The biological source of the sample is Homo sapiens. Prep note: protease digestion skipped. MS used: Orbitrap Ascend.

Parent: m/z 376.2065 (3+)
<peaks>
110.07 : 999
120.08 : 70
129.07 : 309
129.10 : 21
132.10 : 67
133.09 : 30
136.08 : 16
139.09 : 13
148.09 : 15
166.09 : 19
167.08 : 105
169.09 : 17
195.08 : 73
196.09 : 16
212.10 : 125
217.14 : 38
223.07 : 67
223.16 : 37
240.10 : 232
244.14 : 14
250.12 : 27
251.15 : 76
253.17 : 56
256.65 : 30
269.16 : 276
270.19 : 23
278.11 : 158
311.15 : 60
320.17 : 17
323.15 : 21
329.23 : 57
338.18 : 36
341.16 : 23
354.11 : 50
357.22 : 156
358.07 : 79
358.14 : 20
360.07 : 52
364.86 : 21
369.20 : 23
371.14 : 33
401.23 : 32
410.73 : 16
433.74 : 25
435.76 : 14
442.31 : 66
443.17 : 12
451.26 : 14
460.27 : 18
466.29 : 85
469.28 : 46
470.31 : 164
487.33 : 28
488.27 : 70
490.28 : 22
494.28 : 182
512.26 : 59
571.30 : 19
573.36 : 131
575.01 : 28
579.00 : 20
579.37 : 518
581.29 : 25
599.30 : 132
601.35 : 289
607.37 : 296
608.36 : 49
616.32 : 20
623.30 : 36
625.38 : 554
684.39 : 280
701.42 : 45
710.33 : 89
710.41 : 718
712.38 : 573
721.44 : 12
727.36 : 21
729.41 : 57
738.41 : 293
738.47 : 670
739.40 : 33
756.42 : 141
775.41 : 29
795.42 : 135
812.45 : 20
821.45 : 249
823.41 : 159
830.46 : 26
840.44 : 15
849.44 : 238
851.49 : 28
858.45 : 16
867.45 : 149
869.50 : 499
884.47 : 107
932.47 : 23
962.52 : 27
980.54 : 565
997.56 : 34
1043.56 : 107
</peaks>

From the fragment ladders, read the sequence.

The precursor at m/z 376.2065, charge 3+, has a neutral mass of 1125.598 Da.

y series, C-terminal end first, starting from the mass of water plus a proton (19.018):
y1 132.10: +113.08 = L/I
y2 269.16: +137.06 = H
y4 469.28: +200.12 = a gap that could be L/I + S, or T + V
y5 625.38: +156.10 = R
y6 738.47: +113.09 = L/I
y7 869.50: +131.03 = M
y8 997.56: +128.06 = Q
Difference between MH+ and the last y ion: 129.04 = E

What the steps support is EQMLR{200.12}HL; they leave the rest open. I and L are not distinguished.

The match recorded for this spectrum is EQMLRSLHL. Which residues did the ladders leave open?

SL weighs 200.116, for the gap of 200.12.
The whole peptide comes to 1125.596 Da, against 1125.598 measured.

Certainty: near certain, 99%
Fragment matches: 110.07 [immonium H]; 738.47 [y6]; 980.54 [y8-NH3]; 625.38 [y5]; 869.50 [y7]; 607.37 [y5-H2O]; 269.16 [y2]; 240.10 [b2-H2O]; 494.28 [int. RSLH]; 470.31 [int. LRSL]; 357.22 [int. LRS]; 251.15 [y2-H2O]; 488.27 [int. MLRS]; 132.10 [y1]; 469.28 [y4]; 338.18 [int. SLH]; 997.56 [y8]; 371.14 [b3-H2O]; 401.23 [int. MLR]; 851.49 [y7-H2O]; 830.46 [a7]; 490.28 [y8-H2O^2]; 727.36 [b6-H2O]; 320.17 [int. SLH-H2O]; 858.45 [b7]; 840.44 [b7-H2O]; 721.44 [y6-NH3]